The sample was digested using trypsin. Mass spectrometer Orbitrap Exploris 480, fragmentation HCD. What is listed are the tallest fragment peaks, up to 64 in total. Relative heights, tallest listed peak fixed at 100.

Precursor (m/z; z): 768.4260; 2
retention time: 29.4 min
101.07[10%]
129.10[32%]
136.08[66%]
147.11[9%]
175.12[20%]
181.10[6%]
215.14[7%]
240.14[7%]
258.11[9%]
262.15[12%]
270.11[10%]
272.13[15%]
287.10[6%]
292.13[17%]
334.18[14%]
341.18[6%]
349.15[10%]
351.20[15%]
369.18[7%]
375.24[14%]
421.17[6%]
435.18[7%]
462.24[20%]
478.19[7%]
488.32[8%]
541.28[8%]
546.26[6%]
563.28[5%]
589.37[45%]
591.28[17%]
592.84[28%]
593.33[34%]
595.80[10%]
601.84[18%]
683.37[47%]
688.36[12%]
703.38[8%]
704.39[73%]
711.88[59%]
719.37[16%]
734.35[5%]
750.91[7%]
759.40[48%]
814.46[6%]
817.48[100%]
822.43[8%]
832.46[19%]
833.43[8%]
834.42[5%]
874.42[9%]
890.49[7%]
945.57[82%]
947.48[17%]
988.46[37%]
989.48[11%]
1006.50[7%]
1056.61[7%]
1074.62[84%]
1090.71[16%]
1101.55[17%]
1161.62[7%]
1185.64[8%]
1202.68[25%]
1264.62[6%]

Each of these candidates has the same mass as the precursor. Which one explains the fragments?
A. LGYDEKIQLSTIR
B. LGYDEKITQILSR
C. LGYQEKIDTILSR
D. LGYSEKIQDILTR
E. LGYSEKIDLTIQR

LGYQEKIDTILSR, labeled C.

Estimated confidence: confident, 99%
Labelled peaks:
101.07,imm Q
136.08,imm Y
175.12,y1+
215.14,int. TI
258.11,int. QE
262.15,y2+
292.13,int. YQ
334.18,b3+
349.15,int. GYQ
375.24,y3+
421.17,int. YQE
462.24,b4+
478.19,int. GYQE
488.32,y4+
563.28,a5+
589.37,y5+
591.28,b5+
592.84,y10-H2O++
593.33,y10-NH3++
601.84,y10++
683.37,y11++
703.38,y12-NH3++
704.39,y6+
711.88,y12++
719.37,b6+
817.48,y7+
832.46,b7+
945.57,y8+
947.48,b8+
1056.61,y9-H2O+
1074.62,y9+
1161.62,b10+
1185.64,y10-NH3+
1202.68,y10+